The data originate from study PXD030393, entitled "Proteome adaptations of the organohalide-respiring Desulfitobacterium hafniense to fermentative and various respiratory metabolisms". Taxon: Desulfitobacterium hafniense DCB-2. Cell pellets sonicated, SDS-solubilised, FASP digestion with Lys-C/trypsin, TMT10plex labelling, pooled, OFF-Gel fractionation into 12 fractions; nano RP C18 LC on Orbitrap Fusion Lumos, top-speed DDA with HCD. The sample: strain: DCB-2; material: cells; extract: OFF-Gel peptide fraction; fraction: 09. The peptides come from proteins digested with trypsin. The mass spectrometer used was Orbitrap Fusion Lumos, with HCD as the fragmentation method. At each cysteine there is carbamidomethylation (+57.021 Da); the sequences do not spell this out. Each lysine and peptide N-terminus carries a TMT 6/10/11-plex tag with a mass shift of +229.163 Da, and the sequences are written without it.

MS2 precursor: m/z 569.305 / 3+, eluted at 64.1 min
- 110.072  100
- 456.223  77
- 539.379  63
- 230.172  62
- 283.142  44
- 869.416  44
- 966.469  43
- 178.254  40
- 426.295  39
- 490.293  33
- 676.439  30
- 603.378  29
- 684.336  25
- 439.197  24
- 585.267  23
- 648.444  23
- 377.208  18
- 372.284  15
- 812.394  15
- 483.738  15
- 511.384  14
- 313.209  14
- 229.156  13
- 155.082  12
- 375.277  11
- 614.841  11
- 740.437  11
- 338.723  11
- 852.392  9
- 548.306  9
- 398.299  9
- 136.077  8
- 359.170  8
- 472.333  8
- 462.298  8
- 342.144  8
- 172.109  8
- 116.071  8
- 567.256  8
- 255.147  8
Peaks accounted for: [(110.072, "immonium H"), (456.223, "y4"), (539.379, "b3-CH4SO"), (230.172, "whole tag"), (283.142, "PGQ internal"), (869.416, "y8"), (966.469, "y9"), (426.295, "b2-CH4SO"), (490.293, "b2"), (676.439, "b4-CH4SO"), (603.378, "b3"), (684.336, "y6"), (439.197, "y4-NH3"), (585.267, "y5"), (377.208, "b1"), (812.394, "y7"), (483.738, "y9²⁺"), (155.082, "PG internal"), (740.437, "b4"), (852.392, "y8-NH3"), (359.170, "y3"), (462.298, "a2"), (342.144, "y3-NH3"), (567.256, "y5-H2O")]
Peptide call: M(ox)IIHPGQVEPSN(-nh3)R - 70%
Measured neutral mass: 1704.893 Da